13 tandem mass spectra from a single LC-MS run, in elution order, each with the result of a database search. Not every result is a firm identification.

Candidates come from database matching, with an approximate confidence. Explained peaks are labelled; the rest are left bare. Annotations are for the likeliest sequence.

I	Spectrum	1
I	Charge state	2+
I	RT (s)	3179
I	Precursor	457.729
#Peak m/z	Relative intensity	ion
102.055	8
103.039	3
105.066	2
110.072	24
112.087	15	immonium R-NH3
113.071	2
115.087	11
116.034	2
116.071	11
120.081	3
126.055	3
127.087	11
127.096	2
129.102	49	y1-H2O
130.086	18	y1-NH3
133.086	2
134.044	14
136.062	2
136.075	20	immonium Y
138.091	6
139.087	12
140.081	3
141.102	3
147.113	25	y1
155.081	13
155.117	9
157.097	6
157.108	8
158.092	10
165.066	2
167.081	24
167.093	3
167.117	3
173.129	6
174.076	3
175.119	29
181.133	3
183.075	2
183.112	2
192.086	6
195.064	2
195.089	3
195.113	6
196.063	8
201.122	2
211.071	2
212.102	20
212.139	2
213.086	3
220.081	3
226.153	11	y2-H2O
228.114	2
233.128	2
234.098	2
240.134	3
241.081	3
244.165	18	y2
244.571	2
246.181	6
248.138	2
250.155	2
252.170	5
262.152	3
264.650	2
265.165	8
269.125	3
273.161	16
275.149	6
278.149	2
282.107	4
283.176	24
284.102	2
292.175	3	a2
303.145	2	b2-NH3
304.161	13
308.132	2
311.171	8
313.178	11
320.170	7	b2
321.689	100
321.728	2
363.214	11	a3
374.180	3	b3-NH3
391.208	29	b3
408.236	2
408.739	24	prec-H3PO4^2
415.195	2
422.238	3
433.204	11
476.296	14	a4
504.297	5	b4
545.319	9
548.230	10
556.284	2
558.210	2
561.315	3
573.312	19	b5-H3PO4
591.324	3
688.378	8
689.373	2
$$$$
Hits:
  RYALS(+79.97)PK: strong
From protein: Protein FAM98B (FAM98B, Q52LJ0)

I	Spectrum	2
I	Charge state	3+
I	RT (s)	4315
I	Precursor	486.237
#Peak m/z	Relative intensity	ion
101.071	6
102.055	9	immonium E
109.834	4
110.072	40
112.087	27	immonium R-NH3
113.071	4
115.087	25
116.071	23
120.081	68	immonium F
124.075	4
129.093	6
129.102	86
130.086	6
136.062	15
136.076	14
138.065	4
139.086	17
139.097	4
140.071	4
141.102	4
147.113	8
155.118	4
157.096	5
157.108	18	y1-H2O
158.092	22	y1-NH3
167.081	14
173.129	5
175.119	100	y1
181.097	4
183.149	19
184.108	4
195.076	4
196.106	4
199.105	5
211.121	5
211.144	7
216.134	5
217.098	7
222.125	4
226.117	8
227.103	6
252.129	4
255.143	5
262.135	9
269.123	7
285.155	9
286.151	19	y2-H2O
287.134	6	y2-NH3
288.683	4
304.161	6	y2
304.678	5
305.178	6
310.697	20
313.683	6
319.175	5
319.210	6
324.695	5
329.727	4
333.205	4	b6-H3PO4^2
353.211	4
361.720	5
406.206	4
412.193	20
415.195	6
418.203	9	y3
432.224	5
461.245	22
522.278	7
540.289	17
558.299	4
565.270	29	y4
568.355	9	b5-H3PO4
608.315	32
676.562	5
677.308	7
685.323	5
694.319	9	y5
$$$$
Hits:
  KRTLS(+79.97)PEFNER: strong
  KRT(+79.97)LSPEFNER: very weak
From protein: Extended synaptotagmin-1 (ESYT1, Q9BSJ8)

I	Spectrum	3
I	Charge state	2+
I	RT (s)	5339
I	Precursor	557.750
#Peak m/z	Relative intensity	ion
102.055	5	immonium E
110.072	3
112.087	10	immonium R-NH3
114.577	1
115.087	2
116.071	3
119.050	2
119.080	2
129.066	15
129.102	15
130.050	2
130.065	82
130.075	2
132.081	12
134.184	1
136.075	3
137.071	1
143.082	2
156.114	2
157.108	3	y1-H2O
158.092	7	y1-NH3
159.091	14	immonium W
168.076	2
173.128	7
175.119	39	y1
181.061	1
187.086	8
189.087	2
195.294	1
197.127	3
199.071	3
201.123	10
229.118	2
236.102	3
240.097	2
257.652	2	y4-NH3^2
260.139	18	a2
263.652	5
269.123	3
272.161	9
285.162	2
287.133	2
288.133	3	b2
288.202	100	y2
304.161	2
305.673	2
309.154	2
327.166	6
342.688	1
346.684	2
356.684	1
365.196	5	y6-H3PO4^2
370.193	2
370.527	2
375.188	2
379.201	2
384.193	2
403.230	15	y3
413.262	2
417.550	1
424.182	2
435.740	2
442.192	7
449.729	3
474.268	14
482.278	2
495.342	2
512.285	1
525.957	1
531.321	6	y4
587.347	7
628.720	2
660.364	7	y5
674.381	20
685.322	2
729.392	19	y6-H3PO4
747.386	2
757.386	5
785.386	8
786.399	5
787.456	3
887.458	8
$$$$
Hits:
  TWS(+79.97)EKDLR: very strong
From protein: CUGBP Elav-like family member 1 (CELF1, Q92879)

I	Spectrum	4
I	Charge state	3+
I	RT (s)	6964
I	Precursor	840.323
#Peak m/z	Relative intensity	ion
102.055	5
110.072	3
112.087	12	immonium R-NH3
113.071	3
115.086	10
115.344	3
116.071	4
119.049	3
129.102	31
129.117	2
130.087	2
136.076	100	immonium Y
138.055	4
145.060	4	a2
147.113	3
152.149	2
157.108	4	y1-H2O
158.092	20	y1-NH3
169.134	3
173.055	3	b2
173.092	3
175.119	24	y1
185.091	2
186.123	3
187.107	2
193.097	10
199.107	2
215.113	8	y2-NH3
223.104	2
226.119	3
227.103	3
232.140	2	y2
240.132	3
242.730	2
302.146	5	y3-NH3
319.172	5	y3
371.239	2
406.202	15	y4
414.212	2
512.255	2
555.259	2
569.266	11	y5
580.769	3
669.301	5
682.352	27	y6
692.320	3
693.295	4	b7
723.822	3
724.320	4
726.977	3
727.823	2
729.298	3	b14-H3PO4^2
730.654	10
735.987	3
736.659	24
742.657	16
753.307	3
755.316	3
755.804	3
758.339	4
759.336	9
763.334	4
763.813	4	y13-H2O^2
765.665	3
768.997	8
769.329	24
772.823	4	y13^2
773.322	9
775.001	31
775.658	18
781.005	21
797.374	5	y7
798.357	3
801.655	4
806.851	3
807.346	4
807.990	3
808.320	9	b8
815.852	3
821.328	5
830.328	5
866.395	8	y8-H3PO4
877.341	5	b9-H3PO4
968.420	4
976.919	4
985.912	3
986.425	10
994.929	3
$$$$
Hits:
  DGYGGSRDS(+79.97)YSSSRS(+79.97)DLYSSGR: weak
  DGYGGSRDSYS(+79.97)SSRS(+79.97)DLYSSGR: very weak
  DGYGGSRDS(+79.97)YSSS(+79.97)RSDLYSSGR: very weak
  DGYGGSRDSYSS(+79.97)SRS(+79.97)DLYSSGR: very weak

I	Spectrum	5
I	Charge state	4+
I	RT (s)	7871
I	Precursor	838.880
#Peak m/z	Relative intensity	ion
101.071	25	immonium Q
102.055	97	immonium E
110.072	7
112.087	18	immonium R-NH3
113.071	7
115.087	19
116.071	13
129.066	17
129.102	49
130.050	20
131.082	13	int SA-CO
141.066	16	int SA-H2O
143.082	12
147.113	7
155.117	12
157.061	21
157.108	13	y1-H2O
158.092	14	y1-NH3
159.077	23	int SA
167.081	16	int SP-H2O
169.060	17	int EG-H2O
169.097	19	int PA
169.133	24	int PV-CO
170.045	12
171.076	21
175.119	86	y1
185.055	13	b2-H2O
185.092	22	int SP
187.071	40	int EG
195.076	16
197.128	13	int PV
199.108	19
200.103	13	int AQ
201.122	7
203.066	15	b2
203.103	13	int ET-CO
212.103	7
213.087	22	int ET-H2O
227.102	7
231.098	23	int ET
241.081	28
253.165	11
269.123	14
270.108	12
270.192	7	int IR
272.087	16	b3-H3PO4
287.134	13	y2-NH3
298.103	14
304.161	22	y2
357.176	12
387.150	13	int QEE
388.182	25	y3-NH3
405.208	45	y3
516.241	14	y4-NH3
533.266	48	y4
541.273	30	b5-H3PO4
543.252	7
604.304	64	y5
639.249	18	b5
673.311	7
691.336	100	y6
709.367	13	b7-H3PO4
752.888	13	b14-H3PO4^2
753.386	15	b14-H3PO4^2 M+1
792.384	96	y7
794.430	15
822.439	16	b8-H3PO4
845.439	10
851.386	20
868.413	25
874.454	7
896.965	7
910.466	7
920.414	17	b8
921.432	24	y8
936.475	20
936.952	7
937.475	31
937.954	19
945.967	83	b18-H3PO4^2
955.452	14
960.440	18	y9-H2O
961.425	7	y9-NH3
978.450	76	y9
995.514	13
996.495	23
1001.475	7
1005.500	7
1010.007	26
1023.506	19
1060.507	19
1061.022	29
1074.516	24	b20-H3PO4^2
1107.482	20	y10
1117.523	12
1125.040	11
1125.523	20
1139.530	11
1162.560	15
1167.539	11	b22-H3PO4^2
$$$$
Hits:
  SDS(+79.97)IRPALNSPVERPSSDQEEGETSAQTER: strong
  S(+79.97)DSIRPALNSPVERPSSDQEEGETSAQTER: very weak
From protein: E3 ubiquitin-protein ligase AMFR (AMFR, Q9UKV5)

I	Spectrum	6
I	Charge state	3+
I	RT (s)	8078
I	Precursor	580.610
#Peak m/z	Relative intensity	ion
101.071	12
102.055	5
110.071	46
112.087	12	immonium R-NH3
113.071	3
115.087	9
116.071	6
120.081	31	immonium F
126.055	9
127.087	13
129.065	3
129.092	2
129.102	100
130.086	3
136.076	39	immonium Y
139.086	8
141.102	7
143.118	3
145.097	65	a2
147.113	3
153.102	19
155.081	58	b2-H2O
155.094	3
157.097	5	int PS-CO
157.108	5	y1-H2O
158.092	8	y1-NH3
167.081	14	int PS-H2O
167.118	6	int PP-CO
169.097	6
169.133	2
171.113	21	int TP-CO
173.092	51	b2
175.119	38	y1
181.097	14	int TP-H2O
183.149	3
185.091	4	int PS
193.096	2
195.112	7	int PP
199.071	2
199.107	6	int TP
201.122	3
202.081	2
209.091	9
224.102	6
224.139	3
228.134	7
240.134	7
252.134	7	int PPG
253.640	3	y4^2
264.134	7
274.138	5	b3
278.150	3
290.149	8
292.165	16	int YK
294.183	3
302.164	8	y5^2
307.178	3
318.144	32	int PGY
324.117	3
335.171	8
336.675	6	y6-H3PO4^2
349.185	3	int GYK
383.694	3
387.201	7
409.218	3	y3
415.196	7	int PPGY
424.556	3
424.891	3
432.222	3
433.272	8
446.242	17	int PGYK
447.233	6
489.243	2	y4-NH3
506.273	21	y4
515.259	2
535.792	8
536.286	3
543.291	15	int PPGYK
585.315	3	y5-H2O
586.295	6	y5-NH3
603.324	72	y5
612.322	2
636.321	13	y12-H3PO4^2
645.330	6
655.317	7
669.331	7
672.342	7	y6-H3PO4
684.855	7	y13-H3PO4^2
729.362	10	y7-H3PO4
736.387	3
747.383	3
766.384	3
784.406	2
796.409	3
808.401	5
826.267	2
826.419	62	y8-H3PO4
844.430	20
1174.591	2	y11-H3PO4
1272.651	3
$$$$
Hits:
  TATPPGYKPGS(+79.97)PPSFR: very strong
From protein: Atrophin-1 (ATN1, P54259)

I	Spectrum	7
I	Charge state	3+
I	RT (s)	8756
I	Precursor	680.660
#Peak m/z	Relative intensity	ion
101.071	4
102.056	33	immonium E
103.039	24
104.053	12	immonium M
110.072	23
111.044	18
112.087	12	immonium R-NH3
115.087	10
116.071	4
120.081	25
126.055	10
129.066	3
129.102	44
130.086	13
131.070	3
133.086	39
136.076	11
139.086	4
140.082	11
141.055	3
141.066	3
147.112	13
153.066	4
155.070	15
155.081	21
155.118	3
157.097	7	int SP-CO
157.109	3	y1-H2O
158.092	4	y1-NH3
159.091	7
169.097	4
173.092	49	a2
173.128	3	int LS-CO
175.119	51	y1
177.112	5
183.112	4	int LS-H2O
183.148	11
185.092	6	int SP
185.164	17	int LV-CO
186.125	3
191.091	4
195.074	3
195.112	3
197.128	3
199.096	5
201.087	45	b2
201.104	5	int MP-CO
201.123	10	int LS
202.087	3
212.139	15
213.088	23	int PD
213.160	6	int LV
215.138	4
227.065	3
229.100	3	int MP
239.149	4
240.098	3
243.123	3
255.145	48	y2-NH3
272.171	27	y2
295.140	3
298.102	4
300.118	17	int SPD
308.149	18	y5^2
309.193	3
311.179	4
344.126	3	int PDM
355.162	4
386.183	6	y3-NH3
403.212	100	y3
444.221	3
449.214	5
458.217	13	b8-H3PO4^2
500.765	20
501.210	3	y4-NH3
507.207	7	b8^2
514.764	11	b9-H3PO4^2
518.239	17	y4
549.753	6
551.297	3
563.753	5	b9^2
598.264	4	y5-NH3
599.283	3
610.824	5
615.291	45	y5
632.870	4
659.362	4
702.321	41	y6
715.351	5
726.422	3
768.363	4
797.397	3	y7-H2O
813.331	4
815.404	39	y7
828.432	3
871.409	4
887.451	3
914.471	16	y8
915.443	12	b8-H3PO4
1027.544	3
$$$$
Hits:
  AEMKRS(+79.97)TELVLSPDMPR: weak
  AEMKRST(+79.97)ELVLSPDMPR: weak
From protein: RB1-inducible coiled-coil protein 1 (RB1CC1, Q8TDY2)

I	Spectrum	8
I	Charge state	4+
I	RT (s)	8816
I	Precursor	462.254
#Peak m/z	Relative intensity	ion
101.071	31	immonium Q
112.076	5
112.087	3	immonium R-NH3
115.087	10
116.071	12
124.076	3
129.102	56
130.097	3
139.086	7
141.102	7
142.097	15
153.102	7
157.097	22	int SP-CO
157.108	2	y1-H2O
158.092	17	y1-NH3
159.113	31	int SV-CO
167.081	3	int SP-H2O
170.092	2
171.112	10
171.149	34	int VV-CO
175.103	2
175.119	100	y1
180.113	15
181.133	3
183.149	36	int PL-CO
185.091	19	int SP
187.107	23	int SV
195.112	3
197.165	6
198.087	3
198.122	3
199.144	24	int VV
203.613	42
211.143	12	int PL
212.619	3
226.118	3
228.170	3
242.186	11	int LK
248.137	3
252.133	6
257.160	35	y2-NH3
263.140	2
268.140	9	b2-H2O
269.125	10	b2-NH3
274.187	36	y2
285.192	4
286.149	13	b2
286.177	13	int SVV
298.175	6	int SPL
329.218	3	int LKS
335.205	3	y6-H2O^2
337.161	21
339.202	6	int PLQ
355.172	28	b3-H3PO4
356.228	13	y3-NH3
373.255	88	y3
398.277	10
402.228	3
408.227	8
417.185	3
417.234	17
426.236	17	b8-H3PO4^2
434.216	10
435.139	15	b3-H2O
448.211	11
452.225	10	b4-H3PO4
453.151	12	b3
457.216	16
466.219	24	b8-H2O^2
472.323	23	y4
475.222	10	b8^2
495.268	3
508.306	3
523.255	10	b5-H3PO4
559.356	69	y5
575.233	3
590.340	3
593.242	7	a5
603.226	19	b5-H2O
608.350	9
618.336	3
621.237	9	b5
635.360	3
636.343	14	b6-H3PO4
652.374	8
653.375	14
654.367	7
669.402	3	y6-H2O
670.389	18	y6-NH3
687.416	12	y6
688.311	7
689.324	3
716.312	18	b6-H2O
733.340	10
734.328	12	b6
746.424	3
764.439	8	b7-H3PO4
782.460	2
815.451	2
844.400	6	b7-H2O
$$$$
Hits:
  ERS(+79.97)PALKSPLQSVVVR: very strong
From protein: Thyroid hormone receptor-associated protein 3 (THRAP3, Q9Y2W1)

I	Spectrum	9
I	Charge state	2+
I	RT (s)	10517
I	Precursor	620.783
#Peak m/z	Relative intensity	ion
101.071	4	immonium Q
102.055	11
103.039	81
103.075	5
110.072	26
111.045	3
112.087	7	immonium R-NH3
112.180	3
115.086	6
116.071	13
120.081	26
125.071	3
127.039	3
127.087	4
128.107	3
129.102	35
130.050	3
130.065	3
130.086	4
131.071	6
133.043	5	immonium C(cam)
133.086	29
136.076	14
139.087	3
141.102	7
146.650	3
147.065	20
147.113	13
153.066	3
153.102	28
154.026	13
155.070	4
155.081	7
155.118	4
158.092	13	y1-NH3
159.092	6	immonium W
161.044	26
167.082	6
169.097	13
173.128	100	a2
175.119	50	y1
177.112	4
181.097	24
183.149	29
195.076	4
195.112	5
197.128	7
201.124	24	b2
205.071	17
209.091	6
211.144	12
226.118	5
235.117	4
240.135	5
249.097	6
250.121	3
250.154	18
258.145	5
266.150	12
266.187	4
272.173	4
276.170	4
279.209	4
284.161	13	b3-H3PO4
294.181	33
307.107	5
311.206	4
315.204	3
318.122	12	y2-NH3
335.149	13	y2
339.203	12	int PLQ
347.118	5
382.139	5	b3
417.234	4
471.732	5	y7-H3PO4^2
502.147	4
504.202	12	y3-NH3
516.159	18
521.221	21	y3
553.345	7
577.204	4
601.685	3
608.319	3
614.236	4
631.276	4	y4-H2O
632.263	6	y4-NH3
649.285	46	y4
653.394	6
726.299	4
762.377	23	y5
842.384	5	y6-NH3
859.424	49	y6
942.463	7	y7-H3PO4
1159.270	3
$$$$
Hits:
  SLT(+79.97)PLQWC(+57.02)R: very strong
From protein: SLAIN motif-containing protein 1 (SLAIN1, Q8ND83)

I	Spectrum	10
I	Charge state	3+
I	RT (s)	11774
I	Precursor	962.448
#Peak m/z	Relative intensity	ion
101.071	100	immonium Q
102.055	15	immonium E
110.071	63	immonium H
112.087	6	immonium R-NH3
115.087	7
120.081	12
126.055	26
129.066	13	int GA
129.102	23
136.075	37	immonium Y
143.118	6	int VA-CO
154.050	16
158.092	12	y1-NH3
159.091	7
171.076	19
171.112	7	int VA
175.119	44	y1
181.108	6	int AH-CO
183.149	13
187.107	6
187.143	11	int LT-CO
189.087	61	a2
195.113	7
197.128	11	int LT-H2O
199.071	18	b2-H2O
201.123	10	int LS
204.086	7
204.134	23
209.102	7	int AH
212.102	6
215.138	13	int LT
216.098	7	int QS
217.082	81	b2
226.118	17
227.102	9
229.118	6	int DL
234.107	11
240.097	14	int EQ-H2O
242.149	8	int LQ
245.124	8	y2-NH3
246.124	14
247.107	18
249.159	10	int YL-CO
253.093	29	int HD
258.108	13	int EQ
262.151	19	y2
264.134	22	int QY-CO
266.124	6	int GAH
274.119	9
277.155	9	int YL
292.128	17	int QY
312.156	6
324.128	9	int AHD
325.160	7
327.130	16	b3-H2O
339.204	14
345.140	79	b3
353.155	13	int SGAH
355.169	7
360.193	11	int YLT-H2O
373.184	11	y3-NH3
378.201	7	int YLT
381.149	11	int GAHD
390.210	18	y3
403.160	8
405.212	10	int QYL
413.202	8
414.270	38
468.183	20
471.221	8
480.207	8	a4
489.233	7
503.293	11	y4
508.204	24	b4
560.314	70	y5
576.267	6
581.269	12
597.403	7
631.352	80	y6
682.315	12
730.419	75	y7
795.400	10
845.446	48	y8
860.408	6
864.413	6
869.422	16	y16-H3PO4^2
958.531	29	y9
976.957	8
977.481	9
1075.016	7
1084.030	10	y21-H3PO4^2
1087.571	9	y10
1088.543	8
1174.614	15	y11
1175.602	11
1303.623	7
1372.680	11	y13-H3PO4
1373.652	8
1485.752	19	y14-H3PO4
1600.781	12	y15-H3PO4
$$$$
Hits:
  SEQYLTLSGAHDLS(+79.97)ESELDVAGLQSR: strong
  SEQYLTLSGAHDLSES(+79.97)ELDVAGLQSR: very weak
From protein: Rho GTPase-activating protein 6 (ARHGAP6, O43182)

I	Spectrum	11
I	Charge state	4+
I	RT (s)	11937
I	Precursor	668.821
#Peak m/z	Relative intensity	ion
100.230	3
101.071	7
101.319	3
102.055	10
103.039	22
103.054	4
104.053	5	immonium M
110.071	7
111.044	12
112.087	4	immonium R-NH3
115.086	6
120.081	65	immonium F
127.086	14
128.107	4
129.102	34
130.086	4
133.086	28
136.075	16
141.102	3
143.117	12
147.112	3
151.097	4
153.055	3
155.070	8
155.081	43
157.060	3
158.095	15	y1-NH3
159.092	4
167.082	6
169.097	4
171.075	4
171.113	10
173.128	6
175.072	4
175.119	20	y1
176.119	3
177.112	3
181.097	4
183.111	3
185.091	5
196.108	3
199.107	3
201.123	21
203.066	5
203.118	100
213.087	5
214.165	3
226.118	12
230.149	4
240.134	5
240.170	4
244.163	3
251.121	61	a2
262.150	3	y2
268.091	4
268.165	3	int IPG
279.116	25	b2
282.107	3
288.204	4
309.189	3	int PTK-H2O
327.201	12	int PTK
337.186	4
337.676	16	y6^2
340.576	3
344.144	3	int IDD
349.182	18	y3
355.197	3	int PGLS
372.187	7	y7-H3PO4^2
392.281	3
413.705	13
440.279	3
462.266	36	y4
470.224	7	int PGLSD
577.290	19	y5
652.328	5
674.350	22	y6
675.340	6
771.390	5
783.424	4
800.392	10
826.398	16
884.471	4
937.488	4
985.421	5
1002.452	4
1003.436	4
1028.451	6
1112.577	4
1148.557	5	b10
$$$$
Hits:
  FMVTPTKIDDIPGLSDTS(+79.97)PDLSSR: moderate
  FMVTPTKIDDIPGLS(+79.97)DTSPDLSSR: very weak
From protein: Solute carrier family 12 member 6 (SLC12A6, Q9UHW9)

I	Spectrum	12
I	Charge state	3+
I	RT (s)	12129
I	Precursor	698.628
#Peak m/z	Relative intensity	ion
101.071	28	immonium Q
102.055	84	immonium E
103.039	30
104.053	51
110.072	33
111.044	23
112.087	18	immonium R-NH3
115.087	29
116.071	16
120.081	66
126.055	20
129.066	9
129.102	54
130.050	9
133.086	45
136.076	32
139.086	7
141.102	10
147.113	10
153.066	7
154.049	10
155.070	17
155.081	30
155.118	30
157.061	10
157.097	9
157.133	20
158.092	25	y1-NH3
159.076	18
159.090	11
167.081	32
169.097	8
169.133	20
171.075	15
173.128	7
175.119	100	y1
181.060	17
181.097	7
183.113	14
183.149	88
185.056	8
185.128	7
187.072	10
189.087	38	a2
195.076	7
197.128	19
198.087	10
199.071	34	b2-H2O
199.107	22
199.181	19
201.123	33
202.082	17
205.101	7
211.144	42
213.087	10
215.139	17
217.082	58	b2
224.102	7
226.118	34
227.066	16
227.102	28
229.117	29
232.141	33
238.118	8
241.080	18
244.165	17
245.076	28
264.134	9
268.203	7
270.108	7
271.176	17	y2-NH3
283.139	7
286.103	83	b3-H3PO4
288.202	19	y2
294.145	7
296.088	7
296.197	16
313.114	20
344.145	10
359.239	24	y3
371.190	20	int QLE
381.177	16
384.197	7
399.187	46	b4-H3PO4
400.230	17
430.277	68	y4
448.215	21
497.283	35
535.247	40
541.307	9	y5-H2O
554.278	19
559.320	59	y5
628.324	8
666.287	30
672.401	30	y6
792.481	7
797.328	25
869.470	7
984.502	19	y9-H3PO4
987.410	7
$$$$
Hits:
  SES(+79.97)LIDASEDS(+79.97)QLEAAIR: moderate
  SESLIDAS(+79.97)EDS(+79.97)QLEAAIR: very weak
  SES(+79.97)LIDAS(+79.97)EDSQLEAAIR: very weak
From protein: UBX domain-containing protein 7 (UBXN7, O94888)

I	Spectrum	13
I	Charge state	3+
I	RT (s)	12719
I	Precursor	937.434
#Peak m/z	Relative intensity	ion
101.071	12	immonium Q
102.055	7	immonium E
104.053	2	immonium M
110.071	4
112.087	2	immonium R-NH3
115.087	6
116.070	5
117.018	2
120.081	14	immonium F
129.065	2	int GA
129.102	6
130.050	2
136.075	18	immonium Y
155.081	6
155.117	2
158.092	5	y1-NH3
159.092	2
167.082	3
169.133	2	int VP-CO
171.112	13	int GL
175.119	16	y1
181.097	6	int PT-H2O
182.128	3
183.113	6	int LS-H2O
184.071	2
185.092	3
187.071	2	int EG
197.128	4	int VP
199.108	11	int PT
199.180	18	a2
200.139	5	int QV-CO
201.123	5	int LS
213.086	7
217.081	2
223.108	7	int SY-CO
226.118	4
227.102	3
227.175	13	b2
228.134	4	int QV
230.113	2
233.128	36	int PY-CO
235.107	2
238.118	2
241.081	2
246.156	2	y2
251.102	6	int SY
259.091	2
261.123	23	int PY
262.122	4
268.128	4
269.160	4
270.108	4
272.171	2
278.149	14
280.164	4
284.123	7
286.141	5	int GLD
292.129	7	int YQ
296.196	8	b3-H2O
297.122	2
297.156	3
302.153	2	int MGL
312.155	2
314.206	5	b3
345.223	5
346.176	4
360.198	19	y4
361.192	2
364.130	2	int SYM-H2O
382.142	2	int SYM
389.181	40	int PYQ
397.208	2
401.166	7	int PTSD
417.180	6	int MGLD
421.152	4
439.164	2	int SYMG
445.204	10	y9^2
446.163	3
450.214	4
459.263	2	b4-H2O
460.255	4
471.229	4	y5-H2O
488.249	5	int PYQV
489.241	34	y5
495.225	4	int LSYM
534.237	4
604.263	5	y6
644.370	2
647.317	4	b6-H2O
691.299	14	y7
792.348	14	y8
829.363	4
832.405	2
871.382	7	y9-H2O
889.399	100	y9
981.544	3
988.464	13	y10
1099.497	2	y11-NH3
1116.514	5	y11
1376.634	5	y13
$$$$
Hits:
  LLSYMGLDFNS(+79.97)LPYQVPTSDEGGAR: strong
From protein: Calcium-binding and coiled-coil domain-containing protein 2 (CALCOCO2, Q13137)

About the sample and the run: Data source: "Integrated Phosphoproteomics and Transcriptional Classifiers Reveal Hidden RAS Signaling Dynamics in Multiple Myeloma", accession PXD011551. Sample origin: Homo sapiens. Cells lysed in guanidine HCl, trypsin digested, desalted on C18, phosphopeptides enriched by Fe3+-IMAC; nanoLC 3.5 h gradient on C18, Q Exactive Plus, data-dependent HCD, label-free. Sample details: health: multiple myeloma; strain: MM.1S; extract: phosphopeptide enrichment (Fe3+-IMAC). The peptides come from proteins digested with trypsin. Mass spectrometer: Q Exactive Plus. Fragmentation method: HCD.